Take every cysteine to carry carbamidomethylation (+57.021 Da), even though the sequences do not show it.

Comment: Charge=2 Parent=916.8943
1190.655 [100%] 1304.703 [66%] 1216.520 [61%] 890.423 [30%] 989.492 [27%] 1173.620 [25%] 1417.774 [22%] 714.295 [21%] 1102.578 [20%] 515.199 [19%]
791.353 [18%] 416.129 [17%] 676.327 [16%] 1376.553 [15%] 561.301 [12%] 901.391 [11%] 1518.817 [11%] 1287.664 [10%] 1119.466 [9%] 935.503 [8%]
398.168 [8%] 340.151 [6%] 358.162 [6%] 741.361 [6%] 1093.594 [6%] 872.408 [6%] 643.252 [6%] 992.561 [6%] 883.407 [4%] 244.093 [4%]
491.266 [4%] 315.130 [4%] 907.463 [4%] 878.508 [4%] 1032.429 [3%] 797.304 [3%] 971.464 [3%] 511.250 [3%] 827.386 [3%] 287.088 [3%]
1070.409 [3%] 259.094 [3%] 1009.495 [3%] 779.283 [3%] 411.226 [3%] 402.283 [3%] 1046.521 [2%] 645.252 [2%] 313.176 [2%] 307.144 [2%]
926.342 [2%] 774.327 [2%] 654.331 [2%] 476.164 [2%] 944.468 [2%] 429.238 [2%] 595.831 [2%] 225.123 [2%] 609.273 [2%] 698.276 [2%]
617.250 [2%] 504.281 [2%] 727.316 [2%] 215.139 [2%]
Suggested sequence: ELDVCPSMCSYALCK
Confidence: 0.99
Modified residues: only the fixed ones
Precursor error: +7.0 ppm
Matched intensity: 20%
Observed mass: 1831.774 Da
Matched peaks: 215.139 = a2; 225.123 = b2-H2O; 307.144 = y2; 340.151 = b3-H2O; 358.162 = b3; 491.266 = y4; 654.331 = y5; 741.361 = y6; 901.391 = y7; 1032.429 = y8; 1119.466 = y9; 1216.520 = y10; 1376.553 = y11
Likely interfering peptide: NEATINPTNTLFDVKR [z=2] - 244.093 = b2; 315.130 = b3; 402.283 = y3; 878.508 = y7; 1190.655 = y10; 1304.703 = y11; 1417.774 = y12

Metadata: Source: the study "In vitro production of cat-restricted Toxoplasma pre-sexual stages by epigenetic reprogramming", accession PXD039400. The study's record names Homo sapiens and Toxoplasma gondii RH. Enzyme: trypsin. MS/MS acquired on Q Exactive HF.